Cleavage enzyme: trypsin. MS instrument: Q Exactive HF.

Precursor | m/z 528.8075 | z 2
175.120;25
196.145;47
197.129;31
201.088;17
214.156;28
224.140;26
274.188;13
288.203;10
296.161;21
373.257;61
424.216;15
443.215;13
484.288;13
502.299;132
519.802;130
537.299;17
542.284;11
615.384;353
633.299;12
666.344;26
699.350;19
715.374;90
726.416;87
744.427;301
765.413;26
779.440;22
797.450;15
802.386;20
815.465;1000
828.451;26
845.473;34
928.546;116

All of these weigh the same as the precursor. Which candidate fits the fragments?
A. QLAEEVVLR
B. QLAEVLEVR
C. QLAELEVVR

C
Matched b and y ions by option: 6 for A, 6 for B and 8 for C.

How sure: confident, 99%
Ion assignments:
y1 175.12
y2 274.19
y3 373.26
y4 502.30
y5 615.38
y6 744.43
y7 815.47
y8 928.55
y4-H2O 484.29
y6-H2O 726.42
y7-H2O 797.45
b2-H2O 224.14
b3-NH3 296.16
b4-H2O 424.22
b5-H2O 537.30
b6-H2O 666.34
b7-H2O 765.41
a2 214.16
parent-H2O++ 519.80
internal AE 201.09
internal AELE 443.22